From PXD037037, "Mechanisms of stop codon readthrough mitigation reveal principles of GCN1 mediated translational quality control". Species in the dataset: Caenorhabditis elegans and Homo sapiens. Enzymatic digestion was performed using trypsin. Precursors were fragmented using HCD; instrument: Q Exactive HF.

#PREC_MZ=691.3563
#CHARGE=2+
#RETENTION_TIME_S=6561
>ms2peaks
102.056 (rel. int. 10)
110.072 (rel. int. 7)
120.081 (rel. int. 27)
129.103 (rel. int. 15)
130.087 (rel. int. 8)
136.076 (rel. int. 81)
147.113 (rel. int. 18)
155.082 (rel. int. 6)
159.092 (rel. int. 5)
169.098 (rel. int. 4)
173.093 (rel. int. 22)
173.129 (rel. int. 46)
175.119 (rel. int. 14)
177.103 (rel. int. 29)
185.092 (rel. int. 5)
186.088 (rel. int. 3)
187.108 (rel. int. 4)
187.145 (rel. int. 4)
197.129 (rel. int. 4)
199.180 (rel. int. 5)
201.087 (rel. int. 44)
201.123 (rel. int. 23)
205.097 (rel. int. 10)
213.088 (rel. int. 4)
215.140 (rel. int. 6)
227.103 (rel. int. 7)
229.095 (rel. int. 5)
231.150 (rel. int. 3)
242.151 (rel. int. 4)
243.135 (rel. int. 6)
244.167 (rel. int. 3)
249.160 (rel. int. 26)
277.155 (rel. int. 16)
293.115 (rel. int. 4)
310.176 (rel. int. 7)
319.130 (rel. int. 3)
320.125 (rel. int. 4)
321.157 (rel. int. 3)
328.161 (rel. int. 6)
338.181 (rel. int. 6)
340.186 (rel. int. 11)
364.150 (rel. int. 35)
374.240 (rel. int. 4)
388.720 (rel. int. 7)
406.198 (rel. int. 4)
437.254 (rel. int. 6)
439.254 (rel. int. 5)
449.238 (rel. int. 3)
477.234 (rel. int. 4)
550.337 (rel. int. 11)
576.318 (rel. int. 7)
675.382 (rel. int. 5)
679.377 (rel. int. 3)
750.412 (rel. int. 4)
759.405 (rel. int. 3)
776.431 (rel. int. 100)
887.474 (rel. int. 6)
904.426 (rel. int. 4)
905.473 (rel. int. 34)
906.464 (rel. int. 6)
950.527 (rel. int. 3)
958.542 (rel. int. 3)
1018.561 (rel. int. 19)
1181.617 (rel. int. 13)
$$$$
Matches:
#1 AEYLEPEIVYR, high
PTMs: none
Precursor mass error: +4.0 ppm
Source protein: dolichyl-phosphate beta-glucosyltransferase (algn-5, Q8WSL9)
Protein positions: 45-55
Order not fixed by the main ion series: A1-E2
Interpreted peaks: 102.056 [Imm-E], 136.076 [Imm-Y], 173.093 [a_2+], 175.119 [y_1+], 201.087 [b_2+], 215.140 [int. LE-CO], 227.103 [int. EP], 243.135 [int. LE], 249.160 [int. YL-CO], 277.155 [int. YL], 293.115 [int. EY], 321.157 [y_2-NH3+], 338.181 [y_2+], 340.186 [int. LEP], 364.150 [b_3+], 388.720 [y_6++], 406.198 [int. EYL], 437.254 [y_3+], 439.254 [int. PEIV], 449.238 [a_4+], 477.234 [b_4+], 550.337 [y_4+], 679.377 [y_5+], 759.405 [y_6-NH3+], 776.431 [y_6+], 887.474 [y_7-H2O+], 905.473 [y_7+], 1018.561 [y_8+], 1181.617 [y_9+]